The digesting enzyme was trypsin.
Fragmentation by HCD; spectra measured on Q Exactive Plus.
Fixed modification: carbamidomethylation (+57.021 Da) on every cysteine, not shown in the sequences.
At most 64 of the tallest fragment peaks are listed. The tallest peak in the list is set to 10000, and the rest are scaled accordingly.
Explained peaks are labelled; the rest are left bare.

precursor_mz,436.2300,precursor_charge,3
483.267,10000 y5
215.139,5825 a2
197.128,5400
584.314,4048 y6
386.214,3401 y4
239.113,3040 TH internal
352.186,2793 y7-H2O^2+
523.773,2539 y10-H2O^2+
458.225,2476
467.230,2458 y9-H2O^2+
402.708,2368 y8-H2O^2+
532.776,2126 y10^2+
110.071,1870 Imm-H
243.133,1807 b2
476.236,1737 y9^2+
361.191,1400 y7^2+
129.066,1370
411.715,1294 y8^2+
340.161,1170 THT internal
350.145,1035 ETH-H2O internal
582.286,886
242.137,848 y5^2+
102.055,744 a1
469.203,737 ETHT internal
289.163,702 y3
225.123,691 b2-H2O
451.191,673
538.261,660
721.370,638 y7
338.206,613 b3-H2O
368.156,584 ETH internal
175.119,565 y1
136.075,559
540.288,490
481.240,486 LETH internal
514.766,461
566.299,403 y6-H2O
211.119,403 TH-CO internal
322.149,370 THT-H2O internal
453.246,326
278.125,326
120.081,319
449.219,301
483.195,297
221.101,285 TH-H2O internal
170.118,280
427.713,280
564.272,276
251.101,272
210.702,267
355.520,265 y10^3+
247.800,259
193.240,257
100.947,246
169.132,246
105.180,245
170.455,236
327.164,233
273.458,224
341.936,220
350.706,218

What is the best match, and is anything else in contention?
EILETHTPPGGR (99%)